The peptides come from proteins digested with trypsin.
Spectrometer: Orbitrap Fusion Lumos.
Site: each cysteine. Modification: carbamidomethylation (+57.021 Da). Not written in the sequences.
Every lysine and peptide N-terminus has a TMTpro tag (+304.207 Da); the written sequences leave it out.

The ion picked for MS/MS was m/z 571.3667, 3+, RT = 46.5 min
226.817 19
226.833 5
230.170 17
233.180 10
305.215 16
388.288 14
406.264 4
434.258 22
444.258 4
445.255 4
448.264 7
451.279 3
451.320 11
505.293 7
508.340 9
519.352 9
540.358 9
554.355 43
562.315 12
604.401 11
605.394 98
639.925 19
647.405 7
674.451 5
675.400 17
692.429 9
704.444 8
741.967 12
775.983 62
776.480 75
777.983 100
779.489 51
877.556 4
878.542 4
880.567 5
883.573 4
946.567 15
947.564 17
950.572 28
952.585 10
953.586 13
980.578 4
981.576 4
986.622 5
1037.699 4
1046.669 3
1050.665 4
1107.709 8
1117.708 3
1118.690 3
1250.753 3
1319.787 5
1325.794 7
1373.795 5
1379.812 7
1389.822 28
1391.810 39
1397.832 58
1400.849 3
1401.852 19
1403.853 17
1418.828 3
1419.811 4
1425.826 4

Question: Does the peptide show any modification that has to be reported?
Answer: No, there is none to report.

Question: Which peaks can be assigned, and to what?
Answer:
451.320 y1
508.340 y2
605.394 y3
1037.699 y4
519.352 y4(2+)
604.401 y6(2+)
639.925 y7(2+)
434.258 b1
505.293 b2
562.315 b3
675.400 b4
1107.709 b5
554.355 b5(2+)
406.264 a1
647.405 a4
674.451 internal AGLK
305.215 cleaved tag

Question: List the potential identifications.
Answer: EAGLKPGK (0.99)

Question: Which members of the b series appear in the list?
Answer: b1, b2, b3, b4 and b5.

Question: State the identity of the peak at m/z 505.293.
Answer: The ion observed at m/z 505.293 is b2. It represents the first 2 residues (EA), charge 1+.